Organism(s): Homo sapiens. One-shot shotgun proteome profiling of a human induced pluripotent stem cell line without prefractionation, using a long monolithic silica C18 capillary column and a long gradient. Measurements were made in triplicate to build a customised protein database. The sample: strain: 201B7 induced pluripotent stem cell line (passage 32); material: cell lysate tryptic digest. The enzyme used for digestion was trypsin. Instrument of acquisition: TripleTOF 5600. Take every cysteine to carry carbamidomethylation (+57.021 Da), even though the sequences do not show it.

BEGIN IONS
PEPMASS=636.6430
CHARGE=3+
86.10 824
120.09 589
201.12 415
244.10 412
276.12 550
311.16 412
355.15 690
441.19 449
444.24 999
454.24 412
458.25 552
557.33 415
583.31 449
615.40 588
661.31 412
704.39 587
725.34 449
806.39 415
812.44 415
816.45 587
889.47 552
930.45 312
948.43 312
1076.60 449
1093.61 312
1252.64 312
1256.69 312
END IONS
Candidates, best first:
1. GQEDLLSEFGQFLPEAK | 0.90
Mods: none
Calculated monoisotopic mass: 1906.9313 Da
Intensity explained: 31%
Source protein: Paired amphipathic helix protein Sin3b (SIN3B, O75182)
Position in protein: 223-239
Precursor neutral mass: 1906.907 Da
Fragment assignments: 86.10 Imm-L/I, 444.24 y4, 557.33 y5, 704.39 y6, 725.34 b7-H2O, 889.47 y8, 1252.64 y11